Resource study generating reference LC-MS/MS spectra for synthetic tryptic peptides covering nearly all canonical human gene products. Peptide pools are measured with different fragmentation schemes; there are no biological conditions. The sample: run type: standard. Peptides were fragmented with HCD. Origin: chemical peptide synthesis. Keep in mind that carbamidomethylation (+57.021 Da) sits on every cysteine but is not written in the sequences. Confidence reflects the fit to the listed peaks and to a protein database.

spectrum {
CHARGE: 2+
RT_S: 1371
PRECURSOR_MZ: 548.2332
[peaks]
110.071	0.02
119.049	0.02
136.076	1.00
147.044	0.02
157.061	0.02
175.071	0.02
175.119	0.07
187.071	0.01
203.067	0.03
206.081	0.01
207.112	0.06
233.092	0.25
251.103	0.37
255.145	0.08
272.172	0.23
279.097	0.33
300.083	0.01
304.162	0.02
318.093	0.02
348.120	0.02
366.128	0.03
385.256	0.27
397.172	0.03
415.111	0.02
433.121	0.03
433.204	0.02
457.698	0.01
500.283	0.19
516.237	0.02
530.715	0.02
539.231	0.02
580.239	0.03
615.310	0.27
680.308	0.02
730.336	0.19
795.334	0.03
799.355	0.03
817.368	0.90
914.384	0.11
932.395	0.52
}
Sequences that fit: {"YDSDDDLPR": "99%"}
Error: +0.2 ppm
Explained intensity: 89%
Backbone bonds with an ion: 8 of 8
Interpreted peaks: {"y1+": 175.119, "y2+": 272.172, "y3+": 385.256, "y4+": 500.283, "y5+": 615.310, "y6+": 730.336, "y7+": 817.368, "y8+": 932.395, "b2+": 279.097, "b3+": 366.128, "y2-NH3+": 255.145, "y7-H2O+": 799.355, "y8-H2O+": 914.384, "y8-H2O++": 457.698, "b3-H2O+": 348.120, "a2+": 251.103, "precursor-H2O++": 539.231, "DS-CO internal": 175.071, "DS internal": 203.067, "DSD-H2O internal": 300.083, "DSD internal": 318.093, "DSDD internal": 433.121, "imm Y": 136.076}